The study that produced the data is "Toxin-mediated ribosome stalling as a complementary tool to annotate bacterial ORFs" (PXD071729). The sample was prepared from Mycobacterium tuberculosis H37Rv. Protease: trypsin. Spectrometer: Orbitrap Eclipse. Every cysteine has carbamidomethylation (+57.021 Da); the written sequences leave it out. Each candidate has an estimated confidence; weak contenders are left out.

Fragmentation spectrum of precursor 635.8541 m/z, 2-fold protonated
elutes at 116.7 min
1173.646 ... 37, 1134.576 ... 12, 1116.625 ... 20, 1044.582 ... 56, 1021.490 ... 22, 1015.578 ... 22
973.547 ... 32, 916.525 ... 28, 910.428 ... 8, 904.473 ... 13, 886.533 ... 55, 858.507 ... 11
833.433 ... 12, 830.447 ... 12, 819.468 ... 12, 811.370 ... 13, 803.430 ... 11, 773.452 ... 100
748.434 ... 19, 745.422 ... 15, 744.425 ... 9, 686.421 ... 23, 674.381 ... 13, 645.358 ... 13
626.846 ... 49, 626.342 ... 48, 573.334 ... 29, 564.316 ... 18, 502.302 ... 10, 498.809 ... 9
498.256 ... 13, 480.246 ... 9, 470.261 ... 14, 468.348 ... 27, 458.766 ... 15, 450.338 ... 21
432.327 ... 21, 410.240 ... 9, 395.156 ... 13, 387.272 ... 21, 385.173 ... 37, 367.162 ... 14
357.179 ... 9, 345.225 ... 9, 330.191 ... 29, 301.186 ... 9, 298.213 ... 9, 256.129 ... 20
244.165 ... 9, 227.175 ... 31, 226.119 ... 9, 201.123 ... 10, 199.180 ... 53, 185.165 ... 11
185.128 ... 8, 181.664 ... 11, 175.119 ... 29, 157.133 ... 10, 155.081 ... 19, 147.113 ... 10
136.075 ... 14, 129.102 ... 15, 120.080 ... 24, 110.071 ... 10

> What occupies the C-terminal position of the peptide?
Arginine [R].

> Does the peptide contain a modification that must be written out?
Modifications to report: none.

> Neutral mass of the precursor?
Mass (neutral) 1269.694 Da, computed as (m/z − 1.00728) × 2.

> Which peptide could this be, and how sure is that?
{"PGTEISIADVLR": "near certain"}

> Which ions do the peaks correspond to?
y7 (773.452), y8 (886.533), parent-H2O 2+ (626.846), b4 (385.173), y11 (1173.646), y5 (573.334), y1 (175.119), y6 (686.421), y9 (1015.578), y3 (387.272), b3 (256.129), y10 (1116.625), b2 (155.081), b4-H2O (367.162), a5 (470.261), b5 (498.256), y4 (502.302), b5-H2O (480.246), a4 (357.179)

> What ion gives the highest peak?
Ion y7 is the peak at m/z 773.452: the last 7 residues (SIADVLR), charge 1+.

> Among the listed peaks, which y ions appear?
y1, y3, y4, y5, y6, y7, y8, y9, y10 and y11.

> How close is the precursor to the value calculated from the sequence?
The deviation from the calculated m/z of 635.8537 is +0.6 ppm.

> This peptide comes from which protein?
Putative HTH-type transcriptional regulator Rv1287 (Rv1287, P9WME3), residues 70 to 81.